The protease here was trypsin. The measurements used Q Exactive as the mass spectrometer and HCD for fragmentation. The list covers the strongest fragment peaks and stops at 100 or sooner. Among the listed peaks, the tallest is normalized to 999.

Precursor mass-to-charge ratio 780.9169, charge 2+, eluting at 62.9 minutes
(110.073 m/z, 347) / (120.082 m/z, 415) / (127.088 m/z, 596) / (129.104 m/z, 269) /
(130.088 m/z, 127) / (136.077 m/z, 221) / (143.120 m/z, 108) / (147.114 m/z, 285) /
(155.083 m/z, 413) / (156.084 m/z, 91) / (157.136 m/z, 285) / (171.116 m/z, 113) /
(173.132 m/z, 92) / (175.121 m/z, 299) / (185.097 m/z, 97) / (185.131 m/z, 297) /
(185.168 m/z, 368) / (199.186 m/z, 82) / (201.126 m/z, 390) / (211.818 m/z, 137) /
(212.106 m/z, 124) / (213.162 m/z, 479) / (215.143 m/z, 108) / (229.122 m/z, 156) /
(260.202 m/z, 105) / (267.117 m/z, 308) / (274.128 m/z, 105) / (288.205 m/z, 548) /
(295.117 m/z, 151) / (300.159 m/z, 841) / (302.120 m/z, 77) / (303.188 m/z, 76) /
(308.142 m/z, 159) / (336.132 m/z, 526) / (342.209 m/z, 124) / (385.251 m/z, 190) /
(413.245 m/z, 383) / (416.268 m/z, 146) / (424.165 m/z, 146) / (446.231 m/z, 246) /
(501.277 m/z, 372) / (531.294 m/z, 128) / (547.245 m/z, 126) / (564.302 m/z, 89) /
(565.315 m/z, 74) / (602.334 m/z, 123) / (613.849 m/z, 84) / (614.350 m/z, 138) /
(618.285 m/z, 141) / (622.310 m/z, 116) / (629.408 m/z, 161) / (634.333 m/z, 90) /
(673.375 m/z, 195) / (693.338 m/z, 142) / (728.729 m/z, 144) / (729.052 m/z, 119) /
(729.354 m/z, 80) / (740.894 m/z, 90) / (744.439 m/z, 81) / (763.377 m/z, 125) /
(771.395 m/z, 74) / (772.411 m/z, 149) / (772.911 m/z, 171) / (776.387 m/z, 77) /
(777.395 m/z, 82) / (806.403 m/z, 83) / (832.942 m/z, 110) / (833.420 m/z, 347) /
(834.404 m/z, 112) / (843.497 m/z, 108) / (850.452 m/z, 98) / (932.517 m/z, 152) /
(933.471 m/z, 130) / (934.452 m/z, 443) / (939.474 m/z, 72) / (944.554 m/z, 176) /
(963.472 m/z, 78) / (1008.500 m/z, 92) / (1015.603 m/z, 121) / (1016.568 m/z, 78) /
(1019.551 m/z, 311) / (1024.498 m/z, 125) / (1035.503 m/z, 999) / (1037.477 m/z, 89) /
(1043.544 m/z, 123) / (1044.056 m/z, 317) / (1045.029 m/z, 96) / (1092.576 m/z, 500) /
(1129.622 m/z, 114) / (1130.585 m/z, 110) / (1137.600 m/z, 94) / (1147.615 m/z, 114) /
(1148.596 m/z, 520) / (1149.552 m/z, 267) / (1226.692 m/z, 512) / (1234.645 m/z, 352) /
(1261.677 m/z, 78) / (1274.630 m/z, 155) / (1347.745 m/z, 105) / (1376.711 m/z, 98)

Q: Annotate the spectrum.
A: 175.121 [y_1 +R], 416.268 [y_3 +IQ], 531.294 [y_4 +D], 602.334 [y_5 +A], 673.375 [y_6 +A], 934.452 [y_8 +TC(cam)], 1035.503 [y_9 +T], 1148.596 [y_10 +L], 1261.677 [y_11 +I], 1376.711 [y_12 +D], 185.131 [b_2 +AI], 300.159 [b_3 +D], 413.245 [b_4 +I], 1130.585 [y_10-H2O], 157.136 [a_2], 385.251 [a_4], 772.411 [parent-NH3(2+)], 342.209 [int IDI], 772.911 [parent-NH3(2+) iso1]

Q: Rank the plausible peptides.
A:
1) AIDILTTC(cam)AADIQR [99%]